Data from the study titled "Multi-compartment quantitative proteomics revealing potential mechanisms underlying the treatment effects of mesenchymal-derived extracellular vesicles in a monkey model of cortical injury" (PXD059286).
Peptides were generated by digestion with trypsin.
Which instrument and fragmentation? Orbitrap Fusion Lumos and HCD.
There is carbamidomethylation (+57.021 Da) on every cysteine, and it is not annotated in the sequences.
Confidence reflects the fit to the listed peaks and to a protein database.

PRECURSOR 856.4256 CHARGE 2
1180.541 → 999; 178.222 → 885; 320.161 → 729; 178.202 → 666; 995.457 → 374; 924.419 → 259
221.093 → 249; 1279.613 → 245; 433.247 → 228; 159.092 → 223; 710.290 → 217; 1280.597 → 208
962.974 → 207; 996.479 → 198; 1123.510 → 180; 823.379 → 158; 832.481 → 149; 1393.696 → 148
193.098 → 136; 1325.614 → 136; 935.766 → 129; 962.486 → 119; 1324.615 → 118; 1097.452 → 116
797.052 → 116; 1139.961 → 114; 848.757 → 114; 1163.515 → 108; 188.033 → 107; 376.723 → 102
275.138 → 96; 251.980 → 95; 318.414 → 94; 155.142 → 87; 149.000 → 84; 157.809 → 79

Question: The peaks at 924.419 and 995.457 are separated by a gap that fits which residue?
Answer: Measured gap 71.038 versus residue mass 71.037: a match to alanine (A).

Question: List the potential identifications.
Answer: GYVLVGQATLSCSNSR (99%)

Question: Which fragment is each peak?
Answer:
710.29,y6
823.38,y7
924.42,y8
995.46,y9
1123.51,y10
1180.54,y11
1279.61,y12
221.09,b2
320.16,b3
433.25,b4
1163.52,y11-NH3
193.10,a2

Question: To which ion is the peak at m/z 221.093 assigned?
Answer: The peak at m/z 221.093 is assigned to b2, which represents the first 2 residues (GY), charge 1+.

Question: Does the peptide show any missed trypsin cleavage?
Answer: No missed cleavages.